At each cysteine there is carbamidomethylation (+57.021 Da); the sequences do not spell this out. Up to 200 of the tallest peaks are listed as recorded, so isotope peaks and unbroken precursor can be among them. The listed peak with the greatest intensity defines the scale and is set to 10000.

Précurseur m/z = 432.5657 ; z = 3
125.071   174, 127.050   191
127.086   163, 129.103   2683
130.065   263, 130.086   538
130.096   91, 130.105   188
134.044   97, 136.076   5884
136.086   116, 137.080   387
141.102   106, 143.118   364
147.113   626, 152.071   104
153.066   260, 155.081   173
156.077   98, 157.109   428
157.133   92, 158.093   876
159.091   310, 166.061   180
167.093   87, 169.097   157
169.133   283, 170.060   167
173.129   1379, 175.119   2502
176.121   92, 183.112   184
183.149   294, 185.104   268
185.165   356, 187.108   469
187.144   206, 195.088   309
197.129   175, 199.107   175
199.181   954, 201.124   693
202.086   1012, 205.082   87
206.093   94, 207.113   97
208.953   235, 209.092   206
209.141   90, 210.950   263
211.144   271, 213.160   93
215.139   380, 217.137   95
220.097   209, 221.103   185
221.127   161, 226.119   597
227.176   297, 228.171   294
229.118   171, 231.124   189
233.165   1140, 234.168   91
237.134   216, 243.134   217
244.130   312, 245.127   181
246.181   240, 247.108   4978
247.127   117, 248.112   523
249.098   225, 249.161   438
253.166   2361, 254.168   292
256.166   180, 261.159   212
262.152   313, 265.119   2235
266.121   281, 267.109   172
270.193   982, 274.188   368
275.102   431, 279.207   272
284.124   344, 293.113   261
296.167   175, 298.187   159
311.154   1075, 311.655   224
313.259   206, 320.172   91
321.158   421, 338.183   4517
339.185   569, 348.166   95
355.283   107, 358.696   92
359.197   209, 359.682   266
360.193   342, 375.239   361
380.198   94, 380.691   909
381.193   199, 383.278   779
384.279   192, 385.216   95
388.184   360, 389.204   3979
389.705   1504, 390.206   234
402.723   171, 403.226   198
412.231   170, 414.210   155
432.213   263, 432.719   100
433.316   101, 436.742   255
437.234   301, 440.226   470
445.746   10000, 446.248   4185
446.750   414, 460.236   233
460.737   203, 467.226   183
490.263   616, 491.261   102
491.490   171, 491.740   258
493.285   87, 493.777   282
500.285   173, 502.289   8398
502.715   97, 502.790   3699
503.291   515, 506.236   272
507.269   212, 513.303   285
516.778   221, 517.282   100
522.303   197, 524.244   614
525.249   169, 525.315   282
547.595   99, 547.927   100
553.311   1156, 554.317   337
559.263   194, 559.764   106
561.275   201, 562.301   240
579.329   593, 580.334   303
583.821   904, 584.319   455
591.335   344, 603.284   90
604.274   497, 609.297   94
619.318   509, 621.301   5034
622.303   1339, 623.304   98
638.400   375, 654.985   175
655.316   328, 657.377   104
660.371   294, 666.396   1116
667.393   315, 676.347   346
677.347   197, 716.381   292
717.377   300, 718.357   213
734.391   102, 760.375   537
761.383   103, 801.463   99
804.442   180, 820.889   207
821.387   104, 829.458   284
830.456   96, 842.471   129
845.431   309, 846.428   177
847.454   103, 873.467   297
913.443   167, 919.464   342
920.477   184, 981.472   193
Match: Q[Deamidated]YLLRPGEYR (confidence 99%)
Molecular formula: C59H90N16O17; Backbone bonds with an ion: 9 of 9; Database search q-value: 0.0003; Protein's organism: Homo sapiens; Precursor neutral mass: 1294.675 Da; Order not fixed by the main ion series: none
Ion assignments: 175.119 (y1 +R); 338.183 (y2 +Y); 467.226 (y3 +E); 524.244 (y4 +G); 621.301 (y5 +P); 311.154 (y5 2+); 389.204 (y6 2+ +R); 445.746 (y7 2+ +L); 502.289 (y8 2+ +L); 583.821 (y9 2+ +Y); 293.113 (b2 +Q[Deamidated]Y); 829.458 (b7); 157.109 (y1-H2O); 158.093 (y1-NH3); 320.172 (y2-H2O); 321.158 (y2-NH3); 506.236 (y4-H2O); 603.284 (y5-H2O); 604.274 (y5-NH3); 760.375 (y6-NH3); 380.198 (y6-H2O 2+); 380.691 (y6-NH3 2+); 873.467 (y7-NH3); 436.742 (y7-H2O 2+); 437.234 (y7-NH3 2+); 493.285 (y8-H2O 2+); 493.777 (y8-NH3 2+); 275.102 (b2-H2O); 388.184 (b3-H2O); 657.377 (b5-H2O); 265.119 (a2); 801.463 (a7); 127.086 (int(PG-CO)); 155.081 (int(PG)); 199.181 (int(LL-CO)); 227.176 (int(LL)); 270.193 (int(LR)); 284.124 (int(PGE)); 383.278 (int(LLR)); 440.226 (int(RPGE)); 136.076 (Imm-Y); 137.080 (Imm-Y isotope); 176.121 (y1 isotope); 266.121 (a2 isotope); 311.655 (y5 2+ isotope); 339.185 (y2 isotope); 381.193 (y6-NH3 2+ isotope); 384.279 (int(LLR) isotope); 389.705 (y6 2+ isotope); 390.206 (y6 2+ 2nd isotope); 446.248 (y7 2+ isotope); 446.750 (y7 2+ 2nd isotope); 502.790 (y8 2+ isotope); 503.291 (y8 2+ 2nd isotope); 525.249 (y4 isotope); 584.319 (y9 2+ isotope); 622.303 (y5 isotope); 623.304 (y5 2nd isotope); 761.383 (y6-NH3 isotope); 830.456 (b7 isotope)

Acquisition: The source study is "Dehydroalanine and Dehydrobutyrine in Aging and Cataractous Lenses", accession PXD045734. The sample is from Homo sapiens. Digestion: trypsin. Spectra were recorded on Q Exactive using HCD fragmentation.